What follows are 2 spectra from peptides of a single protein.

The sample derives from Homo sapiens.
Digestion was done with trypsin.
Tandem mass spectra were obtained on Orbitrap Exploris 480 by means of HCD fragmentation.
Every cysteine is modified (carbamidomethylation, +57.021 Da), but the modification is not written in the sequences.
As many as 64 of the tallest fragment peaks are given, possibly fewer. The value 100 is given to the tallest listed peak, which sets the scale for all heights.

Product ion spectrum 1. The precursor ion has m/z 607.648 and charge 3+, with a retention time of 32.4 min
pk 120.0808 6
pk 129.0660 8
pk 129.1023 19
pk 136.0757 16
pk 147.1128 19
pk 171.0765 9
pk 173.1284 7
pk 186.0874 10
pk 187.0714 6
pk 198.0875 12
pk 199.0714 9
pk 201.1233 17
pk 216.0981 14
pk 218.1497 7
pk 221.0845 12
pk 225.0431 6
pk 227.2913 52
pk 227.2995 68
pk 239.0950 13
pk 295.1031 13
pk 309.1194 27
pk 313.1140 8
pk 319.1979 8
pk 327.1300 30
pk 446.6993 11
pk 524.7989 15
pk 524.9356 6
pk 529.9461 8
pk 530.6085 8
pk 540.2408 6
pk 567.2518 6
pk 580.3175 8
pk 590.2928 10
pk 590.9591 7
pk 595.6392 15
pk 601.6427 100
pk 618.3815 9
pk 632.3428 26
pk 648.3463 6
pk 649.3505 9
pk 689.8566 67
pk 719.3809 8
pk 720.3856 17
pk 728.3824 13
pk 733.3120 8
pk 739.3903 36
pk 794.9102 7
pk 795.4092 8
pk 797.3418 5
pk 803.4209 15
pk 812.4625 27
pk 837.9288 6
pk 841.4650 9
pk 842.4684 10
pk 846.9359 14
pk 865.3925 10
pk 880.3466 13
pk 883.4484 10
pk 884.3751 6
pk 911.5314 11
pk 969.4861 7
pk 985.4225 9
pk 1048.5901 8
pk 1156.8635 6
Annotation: y1 +K at 147.1128 | y2 +A at 218.1497 | y3 +T at 319.1979 | y6 +SVL at 618.3815 | y8 +GH at 812.4625 | y9 +V at 911.5314 | y10 +H at 1048.5901 | y10²⁺ at 524.7989 | y12²⁺ +SQ at 632.3428 | y13²⁺ +D at 689.8566 | y14²⁺ +V at 739.3903 | y15²⁺ +Q at 803.4209 | y16²⁺ +S at 846.9359 | b2 +QS at 216.0981 | y1-H2O at 129.1023 | y2-NH3 at 201.1233 | y11-NH3²⁺ at 580.3175 | y15-NH3²⁺ at 794.9102 | b2-H2O at 198.0875 | b2-NH3 at 199.0714 | b3-NH3 at 327.1300 | b5-H2O at 540.2408 | b8-H2O²⁺ at 446.6993 | parent-H2O³⁺ at 601.6427 | y15-NH3²⁺ M+1 at 795.4092
Best match: QSQVDSQHVGHSVLTAK
ID confidence: firm, 99%
Not ruled out: nothing close

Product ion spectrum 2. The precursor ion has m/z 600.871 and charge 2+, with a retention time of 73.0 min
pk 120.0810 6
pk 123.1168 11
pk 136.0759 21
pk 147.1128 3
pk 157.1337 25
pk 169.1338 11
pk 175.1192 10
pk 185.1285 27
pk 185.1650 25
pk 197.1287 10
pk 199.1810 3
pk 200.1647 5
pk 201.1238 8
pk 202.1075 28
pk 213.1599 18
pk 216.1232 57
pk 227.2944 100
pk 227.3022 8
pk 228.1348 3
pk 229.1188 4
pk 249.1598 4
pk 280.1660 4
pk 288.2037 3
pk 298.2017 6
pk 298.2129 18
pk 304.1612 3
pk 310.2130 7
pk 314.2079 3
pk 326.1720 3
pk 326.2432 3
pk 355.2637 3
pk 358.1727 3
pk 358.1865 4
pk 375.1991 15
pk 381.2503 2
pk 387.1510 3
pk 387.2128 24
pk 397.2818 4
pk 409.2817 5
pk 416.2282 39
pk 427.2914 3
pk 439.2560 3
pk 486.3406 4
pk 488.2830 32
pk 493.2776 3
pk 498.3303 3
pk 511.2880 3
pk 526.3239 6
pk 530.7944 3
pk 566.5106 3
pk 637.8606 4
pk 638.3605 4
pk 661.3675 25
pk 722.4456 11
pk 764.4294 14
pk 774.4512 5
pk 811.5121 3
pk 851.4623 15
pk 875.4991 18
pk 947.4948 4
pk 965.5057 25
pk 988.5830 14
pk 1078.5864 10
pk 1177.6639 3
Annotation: y1 +R at 175.1192 | y2 +L at 288.2037 | y5 +PFE at 661.3675 | y6 +L at 774.4512 | y7 +T at 875.4991 | y8 +I at 988.5830 | b2 +LV at 213.1599 | b3 +I at 326.2432 | b4 +T at 427.2914 | b4-H2O at 409.2817 | a2 at 185.1650 | F immonium at 120.0810
Best match: LVITLPFELR
ID confidence: firm, 99%
Not ruled out: nothing close

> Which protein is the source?
Apolipoprotein B-100 (APOB, P04114).